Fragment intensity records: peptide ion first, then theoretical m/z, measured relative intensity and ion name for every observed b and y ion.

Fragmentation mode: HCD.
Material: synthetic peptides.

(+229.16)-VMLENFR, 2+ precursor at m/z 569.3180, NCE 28
175.119;100 "y(1)"
322.187;12 "y(2)"
329.239;84 "b(1)"
436.230;57 "y(3)"
460.279;42 "b(2)"
565.273;9 "y(4)"
573.363;37 "b(3)"
678.357;7 "y(5)"
702.406;46 "b(4)"
809.397;24 "y(6)"
816.449;25 "b(5)"
963.517;7 "b(6)"

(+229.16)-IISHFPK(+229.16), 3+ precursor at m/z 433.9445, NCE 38
237.168;17 "y(2)^2"
340.718;10 "b(4)^2"
343.254;20 "b(1)"
376.276;33 "y(1)"
456.338;27 "b(2)"
473.328;100 "y(2)"
543.370;78 "b(3)"
620.397;5 "y(3)"
680.429;10 "b(4)"

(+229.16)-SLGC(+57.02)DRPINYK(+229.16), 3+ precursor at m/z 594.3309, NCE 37
317.202;38 "b(1)"
376.276;55 "y(1)"
430.286;36 "b(2)"
432.263;11 "y(5)^2"
459.737;72 "b(6)^2"
487.308;33 "b(3)"
510.314;89 "y(6)^2"
539.339;43 "y(2)"
564.805;4 "b(8)^2"
567.827;6 "y(7)^2"
621.827;14 "b(9)^2"
647.338;30 "b(4)"
647.842;6 "y(8)^2"
653.382;86 "y(3)"
676.353;34 "y(9)^2"
703.358;8 "b(10)^2"
732.895;29 "y(10)^2"
762.365;77 "b(5)"
766.466;21 "y(4)"
863.519;100 "y(5)"
918.466;5 "b(6)"

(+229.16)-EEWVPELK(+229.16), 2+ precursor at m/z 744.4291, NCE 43
359.213;32 "b(1)"
376.276;31 "y(1)"
488.255;91 "b(2)"
489.360;27 "y(2)"
618.402;8 "y(3)"
674.335;81 "b(3)"
715.455;100 "y(4)"
773.403;37 "b(4)"
814.524;11 "y(5)"
870.456;1 "b(5)"
999.498;4 "b(6)"
1000.603;3 "y(6)"
1129.646;2 "y(7)"

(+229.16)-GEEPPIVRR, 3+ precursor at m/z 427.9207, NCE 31
175.119;24 "y(1)"
287.192;2 "b(1)"
320.716;15 "y(5)^2"
331.220;1 "y(2)"
369.243;88 "y(6)^2"
416.234;30 "b(2)"
430.288;6 "y(3)"
433.764;4 "y(7)^2"
498.285;1 "y(8)^2"
543.373;5 "y(4)"
545.277;100 "b(3)"
554.322;8 "b(8)^2"
640.425;17 "y(5)"
642.330;7 "b(4)"
737.478;4 "y(6)"
852.466;3 "b(6)"
951.535;2 "b(7)"

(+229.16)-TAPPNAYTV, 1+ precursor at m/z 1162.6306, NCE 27
331.218;8 "b(1)"
402.255;38 "b(2)"
499.308;7 "b(3)"
664.330;2 "y(6)"
710.403;10 "b(5)"
761.383;100 "y(7)"
781.441;17 "b(6)"
832.420;13 "y(8)"
944.504;22 "b(7)"
1045.552;12 "b(8)"

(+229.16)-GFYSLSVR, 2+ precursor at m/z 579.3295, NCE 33
175.119;100 "y(1)"
274.187;9 "y(2)"
287.192;15 "b(1)"
361.219;6 "y(3)"
434.260;17 "b(2)"
474.303;3 "y(4)"
561.336;11 "y(5)"
597.323;26 "b(3)"
684.355;51 "b(4)"
724.399;12 "y(6)"
797.440;34 "b(5)"
871.467;11 "y(7)"
884.472;58 "b(6)"
983.540;19 "b(7)"

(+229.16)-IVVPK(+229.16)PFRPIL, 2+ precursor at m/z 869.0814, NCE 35
343.254;91 "b(1)"
442.323;91 "b(2)"
498.340;12 "y(4)"
541.391;66 "b(3)"
598.889;29 "y(8)^2"
648.424;16 "y(9)^2"
698.466;34 "b(8)^2"
742.461;12 "y(6)"
803.534;15 "b(10)^2"
1196.772;100 "y(8)"
1295.840;38 "y(9)"
1394.909;54 "y(10)"
1395.924;25 "b(8)"

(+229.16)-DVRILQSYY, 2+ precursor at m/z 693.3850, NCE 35
182.081;40 "y(1)"
345.145;39 "y(2)"
345.197;100 "b(1)"
357.229;15 "b(4)^2"
413.771;26 "b(5)^2"
432.177;4 "y(3)"
444.266;11 "b(2)"
477.800;58 "b(6)^2"
521.316;89 "b(7)^2"
560.235;3 "y(4)"
600.367;8 "b(3)"
602.848;70 "b(8)^2"
673.319;1 "y(5)"
713.451;5 "b(4)"
826.535;8 "b(5)"
942.504;4 "y(7)"
954.593;8 "b(6)"
1041.573;78 "y(8)"
1204.689;2 "b(8)"

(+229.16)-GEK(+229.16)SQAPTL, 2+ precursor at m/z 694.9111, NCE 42
132.102;1 "y(1)"
233.150;17 "y(2)"
287.192;6 "b(1)"
330.202;20 "y(3)"
401.239;2 "y(4)"
416.234;12 "b(2)"
430.766;18 "b(4)^2"
494.795;100 "b(5)^2"
530.314;46 "b(6)^2"
578.840;6 "b(7)^2"
629.364;7 "b(8)^2"
773.492;5 "b(3)"
860.524;7 "b(4)"
973.588;2 "y(7)"
988.583;16 "b(5)"
1059.620;7 "b(6)"

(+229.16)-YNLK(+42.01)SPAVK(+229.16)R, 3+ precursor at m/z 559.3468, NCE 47
175.119;71 "y(1)"
393.234;49 "b(1)"
395.737;3 "b(4)^2"
400.271;19 "y(5)^2"
439.253;3 "b(5)^2"
443.787;9 "y(6)^2"
507.276;100 "b(2)"
528.840;9 "y(7)^2"
532.377;7 "y(2)"
585.382;6 "y(8)^2"
620.361;46 "b(3)"
631.445;5 "y(3)"
642.404;19 "y(9)^2"
702.482;4 "y(4)"
751.461;5 "b(9)^2"
790.466;26 "b(4)"
799.535;25 "y(5)"
877.498;18 "b(5)"
886.567;25 "y(6)"
1045.588;5 "b(7)"
1056.673;13 "y(7)"
1169.757;6 "y(8)"

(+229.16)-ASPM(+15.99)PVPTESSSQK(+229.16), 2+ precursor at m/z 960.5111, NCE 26
301.207;22 "b(1)"
376.276;11 "y(1)"
388.239;67 "b(2)"
632.328;33 "b(4)"
765.430;33 "y(5)"
766.895;33 "y(12)^2"
810.411;22 "y(13)^2"
828.449;56 "b(6)"
1092.573;100 "y(8)"
1288.695;33 "y(10)"
1532.783;22 "y(12)"

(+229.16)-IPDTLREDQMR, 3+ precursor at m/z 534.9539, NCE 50
175.119;69 "y(1)"
306.159;10 "y(2)"
343.254;100 "b(1)"
417.698;2 "y(6)^2"
434.218;53 "y(3)"
463.287;2 "b(6)^2"
474.240;5 "y(7)^2"
524.764;11 "y(8)^2"
527.808;1 "b(7)^2"
549.245;14 "y(4)"
555.334;52 "b(3)"
585.322;14 "b(8)^2"
630.804;4 "y(10)^2"
656.382;12 "b(4)"
678.288;19 "y(5)"